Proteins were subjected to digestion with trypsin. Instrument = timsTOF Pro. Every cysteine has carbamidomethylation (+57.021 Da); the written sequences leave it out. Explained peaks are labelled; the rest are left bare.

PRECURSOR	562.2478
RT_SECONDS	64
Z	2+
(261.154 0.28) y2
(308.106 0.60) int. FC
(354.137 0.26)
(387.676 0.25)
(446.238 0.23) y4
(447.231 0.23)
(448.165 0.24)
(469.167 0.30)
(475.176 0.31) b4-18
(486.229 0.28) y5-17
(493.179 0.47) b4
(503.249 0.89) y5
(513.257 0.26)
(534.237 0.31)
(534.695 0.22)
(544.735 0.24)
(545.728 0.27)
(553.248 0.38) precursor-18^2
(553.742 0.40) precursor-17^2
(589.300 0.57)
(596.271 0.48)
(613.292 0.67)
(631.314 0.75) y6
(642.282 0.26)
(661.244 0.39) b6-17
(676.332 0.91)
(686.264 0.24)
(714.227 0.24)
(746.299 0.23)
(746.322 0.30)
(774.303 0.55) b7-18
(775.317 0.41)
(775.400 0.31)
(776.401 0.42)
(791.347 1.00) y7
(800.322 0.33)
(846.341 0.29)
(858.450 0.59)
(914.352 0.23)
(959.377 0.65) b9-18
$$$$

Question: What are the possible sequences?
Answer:
  QGFCQGNANK | 99%

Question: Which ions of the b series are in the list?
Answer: b4.

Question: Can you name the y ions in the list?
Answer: y2, y4, y5, y6 and y7.